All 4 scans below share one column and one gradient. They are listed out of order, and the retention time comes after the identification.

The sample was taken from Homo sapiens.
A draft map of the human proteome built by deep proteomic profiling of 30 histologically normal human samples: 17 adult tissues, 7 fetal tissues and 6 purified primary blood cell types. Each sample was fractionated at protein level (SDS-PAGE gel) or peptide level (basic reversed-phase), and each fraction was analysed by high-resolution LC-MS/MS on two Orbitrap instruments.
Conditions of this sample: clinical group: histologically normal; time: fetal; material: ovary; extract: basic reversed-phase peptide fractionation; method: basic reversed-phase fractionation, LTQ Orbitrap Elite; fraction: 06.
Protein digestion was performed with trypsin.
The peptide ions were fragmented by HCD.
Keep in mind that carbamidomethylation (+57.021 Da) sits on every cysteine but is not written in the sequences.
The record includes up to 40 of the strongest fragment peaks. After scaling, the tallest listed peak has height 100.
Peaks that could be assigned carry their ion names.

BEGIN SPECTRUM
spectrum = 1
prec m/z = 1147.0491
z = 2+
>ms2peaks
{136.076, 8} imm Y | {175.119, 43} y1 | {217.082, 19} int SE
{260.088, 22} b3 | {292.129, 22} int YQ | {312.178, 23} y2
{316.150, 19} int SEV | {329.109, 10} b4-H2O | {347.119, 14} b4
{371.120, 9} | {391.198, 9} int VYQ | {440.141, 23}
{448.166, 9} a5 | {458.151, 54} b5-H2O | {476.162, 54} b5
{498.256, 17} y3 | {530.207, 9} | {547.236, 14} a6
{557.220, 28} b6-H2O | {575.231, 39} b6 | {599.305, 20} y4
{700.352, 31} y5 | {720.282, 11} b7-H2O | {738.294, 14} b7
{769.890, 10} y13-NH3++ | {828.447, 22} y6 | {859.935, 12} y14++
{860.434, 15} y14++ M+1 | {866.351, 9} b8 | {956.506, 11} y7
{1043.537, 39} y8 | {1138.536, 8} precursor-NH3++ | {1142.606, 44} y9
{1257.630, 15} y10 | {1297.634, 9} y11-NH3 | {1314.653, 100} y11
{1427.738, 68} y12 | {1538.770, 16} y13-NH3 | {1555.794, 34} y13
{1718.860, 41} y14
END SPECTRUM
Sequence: SGDSEVYQLGDVSQKTTWHR 0.99
Elution time: 46.2 minutes

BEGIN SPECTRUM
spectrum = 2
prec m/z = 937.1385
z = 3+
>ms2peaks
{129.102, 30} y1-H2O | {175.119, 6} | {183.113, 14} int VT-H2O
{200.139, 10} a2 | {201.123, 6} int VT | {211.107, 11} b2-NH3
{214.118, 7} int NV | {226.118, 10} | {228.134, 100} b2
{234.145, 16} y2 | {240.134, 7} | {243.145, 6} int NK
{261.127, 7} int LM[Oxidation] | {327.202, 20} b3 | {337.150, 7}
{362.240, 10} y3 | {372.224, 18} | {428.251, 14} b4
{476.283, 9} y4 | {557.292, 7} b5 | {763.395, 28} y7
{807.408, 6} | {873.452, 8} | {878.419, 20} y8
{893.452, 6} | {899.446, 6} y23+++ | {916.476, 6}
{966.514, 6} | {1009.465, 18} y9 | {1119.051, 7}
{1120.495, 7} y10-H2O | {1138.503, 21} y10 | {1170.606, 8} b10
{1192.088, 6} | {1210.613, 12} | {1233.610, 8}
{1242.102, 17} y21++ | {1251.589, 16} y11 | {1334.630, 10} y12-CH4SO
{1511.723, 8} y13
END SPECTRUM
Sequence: LNVTEQEKIDKLM[Oxidation]IEMDGTENKSK 0.99
Elution time: 46.4 minutes

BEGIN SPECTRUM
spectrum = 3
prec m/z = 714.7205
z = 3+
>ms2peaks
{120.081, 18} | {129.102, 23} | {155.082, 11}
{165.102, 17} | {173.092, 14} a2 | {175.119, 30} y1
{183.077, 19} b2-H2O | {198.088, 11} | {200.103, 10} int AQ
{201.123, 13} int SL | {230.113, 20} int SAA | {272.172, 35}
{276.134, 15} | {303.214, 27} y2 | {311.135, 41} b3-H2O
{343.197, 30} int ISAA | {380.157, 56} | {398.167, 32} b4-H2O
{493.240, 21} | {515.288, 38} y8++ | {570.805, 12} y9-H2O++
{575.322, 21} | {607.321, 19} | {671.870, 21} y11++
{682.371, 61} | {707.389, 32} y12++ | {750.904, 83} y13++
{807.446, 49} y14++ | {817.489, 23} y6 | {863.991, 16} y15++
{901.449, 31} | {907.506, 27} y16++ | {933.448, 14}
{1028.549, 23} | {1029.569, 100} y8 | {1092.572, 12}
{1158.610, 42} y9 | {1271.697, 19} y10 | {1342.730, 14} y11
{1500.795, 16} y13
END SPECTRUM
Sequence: EAQSLISAAIEPDKKEEKR 0.99
Elution time: 35.0 minutes

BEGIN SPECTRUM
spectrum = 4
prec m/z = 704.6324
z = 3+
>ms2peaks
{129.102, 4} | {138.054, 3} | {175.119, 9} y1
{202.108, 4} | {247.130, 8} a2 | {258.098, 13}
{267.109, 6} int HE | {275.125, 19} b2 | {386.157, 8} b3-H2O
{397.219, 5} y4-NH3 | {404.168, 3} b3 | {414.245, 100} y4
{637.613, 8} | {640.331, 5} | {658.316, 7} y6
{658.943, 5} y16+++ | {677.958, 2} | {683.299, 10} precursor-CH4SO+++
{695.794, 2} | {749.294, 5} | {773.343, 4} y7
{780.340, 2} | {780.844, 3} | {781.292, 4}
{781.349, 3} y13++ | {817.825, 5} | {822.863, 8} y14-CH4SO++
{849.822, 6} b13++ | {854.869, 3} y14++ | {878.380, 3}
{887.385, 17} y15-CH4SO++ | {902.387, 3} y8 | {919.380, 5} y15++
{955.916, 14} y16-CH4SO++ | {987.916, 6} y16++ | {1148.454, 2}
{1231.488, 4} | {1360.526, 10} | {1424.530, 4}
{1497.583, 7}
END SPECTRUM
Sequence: HHEM[Oxidation]PREYNEDEDPAAR 0.99
Elution time: 14.0 minutes